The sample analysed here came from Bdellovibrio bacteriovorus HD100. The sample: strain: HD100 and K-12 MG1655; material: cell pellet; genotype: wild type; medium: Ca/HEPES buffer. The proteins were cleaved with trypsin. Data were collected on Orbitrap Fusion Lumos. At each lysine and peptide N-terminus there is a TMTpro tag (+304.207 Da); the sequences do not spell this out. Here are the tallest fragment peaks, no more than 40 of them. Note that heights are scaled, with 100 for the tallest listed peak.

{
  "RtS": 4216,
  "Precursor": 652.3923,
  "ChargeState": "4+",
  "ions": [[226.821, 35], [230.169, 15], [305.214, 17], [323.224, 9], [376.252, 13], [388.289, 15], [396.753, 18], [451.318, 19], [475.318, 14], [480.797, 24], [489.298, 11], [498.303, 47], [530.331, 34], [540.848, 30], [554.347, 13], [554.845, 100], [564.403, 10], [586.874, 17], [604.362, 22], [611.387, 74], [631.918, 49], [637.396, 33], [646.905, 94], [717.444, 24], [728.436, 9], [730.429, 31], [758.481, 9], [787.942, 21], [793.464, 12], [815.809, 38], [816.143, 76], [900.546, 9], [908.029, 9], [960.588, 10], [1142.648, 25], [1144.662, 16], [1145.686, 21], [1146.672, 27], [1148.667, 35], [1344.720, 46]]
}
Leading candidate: AVELLKPYYEANKR
How sure: strong
Modifications: only the fixed ones
Elemental formula: C102[13C]21H199N23[15N]6O31
Explained intensity: 19%
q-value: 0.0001
Source protein: Soluble lytic murein transglycosylase (Bd2711, Q6MJQ8)
Taxon: Bdellovibrio bacteriovorus
Measured neutral mass: 2605.540 Da
Residues whose order the peaks leave open: L5-K6, P7-E10, A11-R14
Fragment assignments: {"305.214": "cleaved tag", "376.252": "b1", "396.753": "y4^2+", "475.318": "b2", "604.362": "b3", "631.918": "b6^2+", "717.444": "b4", "908.029": "b10^2+", "1344.720": "y8"}